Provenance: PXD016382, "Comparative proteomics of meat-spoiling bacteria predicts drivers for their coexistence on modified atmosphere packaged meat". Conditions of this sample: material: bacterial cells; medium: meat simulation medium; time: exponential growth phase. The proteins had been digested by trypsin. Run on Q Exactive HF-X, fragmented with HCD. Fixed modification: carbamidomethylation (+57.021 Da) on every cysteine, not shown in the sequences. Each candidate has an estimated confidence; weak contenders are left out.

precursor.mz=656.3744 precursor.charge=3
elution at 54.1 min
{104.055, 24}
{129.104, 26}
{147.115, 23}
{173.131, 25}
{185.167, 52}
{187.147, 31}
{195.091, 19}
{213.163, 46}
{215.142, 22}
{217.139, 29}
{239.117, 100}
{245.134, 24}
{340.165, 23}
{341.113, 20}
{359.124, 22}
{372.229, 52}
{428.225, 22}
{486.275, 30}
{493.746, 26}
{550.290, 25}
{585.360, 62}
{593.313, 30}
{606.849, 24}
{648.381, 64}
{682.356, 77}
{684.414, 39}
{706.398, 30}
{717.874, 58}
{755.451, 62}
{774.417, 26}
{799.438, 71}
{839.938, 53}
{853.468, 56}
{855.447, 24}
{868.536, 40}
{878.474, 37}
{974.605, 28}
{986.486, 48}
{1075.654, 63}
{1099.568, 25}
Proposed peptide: QRPGLSDTMILAVVNPQK
Confidence in the match: good, 90%
Close rivals: none
Precursor error: +17.5 ppm | Explained intensity: 31% | Bond coverage: 8 of 17 | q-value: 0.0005 | Measured neutral mass: 1966.101 Da
Annotation: Imm-M at 104.055 | y1-18 at 129.104 | y1 at 147.115 | int. NPQ at 340.165 | y3 at 372.229 | b8^2+ at 428.225 | y4 at 486.275 | b9^2+ at 493.746 | b10^2+ at 550.290 | y6 at 684.414 | y7 at 755.451 | b8 at 855.447 | y8 at 868.536 | b9 at 986.486 | b10 at 1099.568